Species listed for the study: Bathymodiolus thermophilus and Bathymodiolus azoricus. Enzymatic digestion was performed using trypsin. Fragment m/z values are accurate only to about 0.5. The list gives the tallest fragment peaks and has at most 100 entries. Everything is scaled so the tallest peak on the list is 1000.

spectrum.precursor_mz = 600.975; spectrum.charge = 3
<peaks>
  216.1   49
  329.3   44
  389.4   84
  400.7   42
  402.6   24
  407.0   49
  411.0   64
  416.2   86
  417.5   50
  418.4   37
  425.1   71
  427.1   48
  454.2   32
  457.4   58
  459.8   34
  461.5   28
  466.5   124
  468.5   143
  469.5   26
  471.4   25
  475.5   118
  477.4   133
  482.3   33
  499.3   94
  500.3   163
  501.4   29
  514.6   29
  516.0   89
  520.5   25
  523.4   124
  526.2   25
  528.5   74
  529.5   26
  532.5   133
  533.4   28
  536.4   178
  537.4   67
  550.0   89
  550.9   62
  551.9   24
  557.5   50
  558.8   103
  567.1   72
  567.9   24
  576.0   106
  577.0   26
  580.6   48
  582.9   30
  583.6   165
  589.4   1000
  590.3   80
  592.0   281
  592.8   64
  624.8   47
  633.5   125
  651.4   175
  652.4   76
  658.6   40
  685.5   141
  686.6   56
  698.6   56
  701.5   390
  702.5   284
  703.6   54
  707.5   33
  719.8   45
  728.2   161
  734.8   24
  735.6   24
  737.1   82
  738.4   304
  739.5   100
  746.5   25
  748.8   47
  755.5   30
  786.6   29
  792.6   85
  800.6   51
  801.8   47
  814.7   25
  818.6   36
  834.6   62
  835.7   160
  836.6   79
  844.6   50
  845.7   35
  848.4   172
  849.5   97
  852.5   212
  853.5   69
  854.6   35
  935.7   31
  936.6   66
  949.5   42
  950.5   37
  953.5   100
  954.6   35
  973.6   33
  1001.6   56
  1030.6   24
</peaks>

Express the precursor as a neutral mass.
It is 1799.903 Da, since (m/z − 1.00728) × 3 gives that value.

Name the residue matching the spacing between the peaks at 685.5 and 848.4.
The spacing comes out at 162.9. That corresponds to tyrosine (Y), residue mass 163.1.

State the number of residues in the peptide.
16 residues.

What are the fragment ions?
389.4 is y3 +TIR, 536.4 is y4 +F, 651.4 is y5 +D, 738.4 is y6 +S, 852.5 is y7 +N, 953.5 is y8 +T, 477.4 is y8++, 558.8 is y9++ +Y, 737.1 is y13++, 329.3 is b3 +ISK, 685.5 is b7, 848.4 is b8 +Y, 949.5 is b9 +T, 475.5 is b9++, 532.5 is b10++ +N, 576.0 is b11++ +S, 633.5 is b12++ +D, 468.5 is y8-H2O++, 550.0 is y9-H2O++, 728.2 is y13-H2O++, 835.7 is y15-H2O++, 466.5 is b9-H2O++, 523.4 is b10-H2O++, 537.4 is y4 iso1, 652.4 is y5 iso1, 686.6 is b7 iso1, 739.5 is y6 iso1, 849.5 is b8 iso1, 853.5 is y7 iso1, 954.6 is y8 iso1

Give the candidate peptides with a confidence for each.
ISKPSTAYTNSDFTIR (confidence 99%)

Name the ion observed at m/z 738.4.
The ion y6 gives the peak at m/z 738.4; it corresponds to the last 6 residues (SDFTIR), charge 1+.

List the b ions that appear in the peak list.
b3, b7, b8, b9, b10, b11 and b12.